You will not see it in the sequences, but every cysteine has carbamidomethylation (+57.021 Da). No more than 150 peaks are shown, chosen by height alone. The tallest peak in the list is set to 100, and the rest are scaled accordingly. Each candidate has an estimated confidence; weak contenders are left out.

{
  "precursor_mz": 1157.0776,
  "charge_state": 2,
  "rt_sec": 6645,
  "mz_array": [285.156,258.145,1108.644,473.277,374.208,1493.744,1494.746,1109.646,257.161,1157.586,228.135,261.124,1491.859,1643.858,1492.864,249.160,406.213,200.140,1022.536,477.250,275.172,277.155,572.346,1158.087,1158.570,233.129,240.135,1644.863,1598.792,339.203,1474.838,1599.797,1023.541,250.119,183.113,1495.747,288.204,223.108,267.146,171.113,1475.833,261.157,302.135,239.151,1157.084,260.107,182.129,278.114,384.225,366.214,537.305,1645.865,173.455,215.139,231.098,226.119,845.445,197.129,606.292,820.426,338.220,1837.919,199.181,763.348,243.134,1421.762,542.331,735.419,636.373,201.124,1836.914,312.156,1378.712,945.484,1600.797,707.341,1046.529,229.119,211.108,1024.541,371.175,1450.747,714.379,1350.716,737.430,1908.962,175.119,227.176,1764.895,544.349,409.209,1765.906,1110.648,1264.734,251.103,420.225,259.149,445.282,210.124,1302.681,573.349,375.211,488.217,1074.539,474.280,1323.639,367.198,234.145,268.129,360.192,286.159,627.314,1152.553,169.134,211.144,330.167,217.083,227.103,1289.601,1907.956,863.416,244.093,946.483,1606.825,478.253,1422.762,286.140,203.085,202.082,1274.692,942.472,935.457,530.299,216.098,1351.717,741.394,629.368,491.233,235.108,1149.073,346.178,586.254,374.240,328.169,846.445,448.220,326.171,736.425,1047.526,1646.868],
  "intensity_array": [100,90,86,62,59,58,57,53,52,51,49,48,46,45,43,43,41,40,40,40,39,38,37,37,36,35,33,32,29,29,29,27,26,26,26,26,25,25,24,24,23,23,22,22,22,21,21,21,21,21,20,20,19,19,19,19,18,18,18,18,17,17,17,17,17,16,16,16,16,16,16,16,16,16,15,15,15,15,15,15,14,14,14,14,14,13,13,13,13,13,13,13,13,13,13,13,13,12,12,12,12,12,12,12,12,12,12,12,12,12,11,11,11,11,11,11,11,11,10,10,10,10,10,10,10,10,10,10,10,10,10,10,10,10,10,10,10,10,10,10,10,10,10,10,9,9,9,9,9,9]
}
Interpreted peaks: [(275.172, "y2"), (406.213, "y3"), (477.250, "y4"), (707.341, "y6"), (820.426, "y7"), (935.457, "y8"), (1764.895, "y16"), (171.113, "b2"), (285.156, "b3"), (448.220, "b4"), (606.292, "b6"), (1152.553, "b11"), (1378.712, "b13"), (1493.744, "b14"), (1606.825, "b15"), (1836.914, "b17"), (1907.956, "b18"), (258.145, "y2-NH3"), (267.146, "b3-H2O"), (268.129, "b3-NH3"), (945.484, "b18-H2O++"), (257.161, "a3"), (420.225, "a4"), (1350.716, "a13"), (1157.084, "precursor++"), (244.093, "int(GAD)"), (302.135, "int(TEA)"), (312.156, "int(DIT-H2O)"), (330.167, "int(DIT)"), (259.149, "y2-NH3 isotope"), (286.159, "b3 isotope"), (478.253, "y4 isotope"), (1157.586, "precursor++ isotope"), (1158.087, "precursor++ 2nd isotope"), (1351.717, "a13 isotope"), (1494.746, "b14 isotope"), (1495.747, "b14 2nd isotope"), (1765.906, "y16 isotope"), (1837.919, "b17 isotope"), (1908.962, "b18 isotope")]
First choice: GINYTGFGADRIIDITEAMQK
Chance of being right: 99%
Mods: none | Matched intensity: 31% | Backbone bonds with an ion: 12 of 20 | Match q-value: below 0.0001 | Source protein: Type III pantothenate kinase (coaX, Q8RFE4) | Taxon: Fusobacterium nucleatum

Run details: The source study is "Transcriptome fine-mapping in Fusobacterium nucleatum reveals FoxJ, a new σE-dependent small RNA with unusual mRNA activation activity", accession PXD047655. This sample is of Fusobacterium nucleatum subsp. nucleatum ATCC 23726 origin. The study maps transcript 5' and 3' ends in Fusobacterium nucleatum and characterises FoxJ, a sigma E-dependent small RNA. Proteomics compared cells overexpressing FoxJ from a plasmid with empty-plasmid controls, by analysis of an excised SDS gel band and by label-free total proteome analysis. The sample: strain: ATCC 23726; material: cells; genome: NZ_CP028109.1. Digestion of the proteins employed trypsin. Spectra were recorded on Orbitrap Fusion using HCD fragmentation.